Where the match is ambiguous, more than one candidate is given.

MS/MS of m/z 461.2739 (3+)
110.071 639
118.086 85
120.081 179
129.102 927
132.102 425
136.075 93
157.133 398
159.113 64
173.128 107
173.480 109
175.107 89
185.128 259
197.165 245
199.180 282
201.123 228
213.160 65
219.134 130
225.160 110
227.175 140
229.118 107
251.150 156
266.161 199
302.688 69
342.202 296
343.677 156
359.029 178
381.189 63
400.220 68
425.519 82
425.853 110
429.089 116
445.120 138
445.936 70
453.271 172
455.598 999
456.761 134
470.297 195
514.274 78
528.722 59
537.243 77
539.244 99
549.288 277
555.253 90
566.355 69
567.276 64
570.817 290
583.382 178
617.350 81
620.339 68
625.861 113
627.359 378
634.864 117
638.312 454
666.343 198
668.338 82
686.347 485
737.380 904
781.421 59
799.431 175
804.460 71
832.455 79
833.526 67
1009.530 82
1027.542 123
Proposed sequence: KLLDILHKDSSL
Probability correct: 0.99
Monoisotopic mass: 1380.7977 Da; Error: +1.6 ppm; Species: Homo sapiens; Measured neutral mass: 1380.800 Da; Order not shown by the fragments: K8-S10
Interpreted peaks: Imm-H 110.071, y1 132.102, int. LL-CO 199.180, y2-H2O 201.123, y2 219.134, b2-NH3 225.160, int. LL 227.175, int. LD 229.118, int. LH 251.150, int. HK 266.161, int. LLD 342.202, y6 2+ 343.677, int. HKD 381.189, y7 2+ 400.220, b4-NH3 453.271, precursor-NH3 3+ 455.598, y8 2+ 456.761, b4 470.297, y9 2+ 514.274, y5 549.288, b5-NH3 566.355, y10 2+ 570.817, b5 583.382, b11-NH3 2+ 617.350, b11 2+ 625.861, y11 2+ 627.359, y6-H2O 668.338, y6 686.347, y7-H2O 781.421, y7 799.431, b7 833.526, y9-H2O 1009.530, y9 1027.542

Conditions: Species sampled: Homo sapiens. Recorded for this sample: run type: fraction series; strain: SK-N-MC expressing HLA-A*02:01; material: cells; health: Ewing sarcoma; treatment: interferon gamma; dose: 100 IU/mL; time: 24 h; extract: HLA class I peptides (bb7.2 immunoprecipitation); fraction: 3. Measurement was carried out with no protease digestion. Spectra from Orbitrap Fusion, fragmentation method HCD.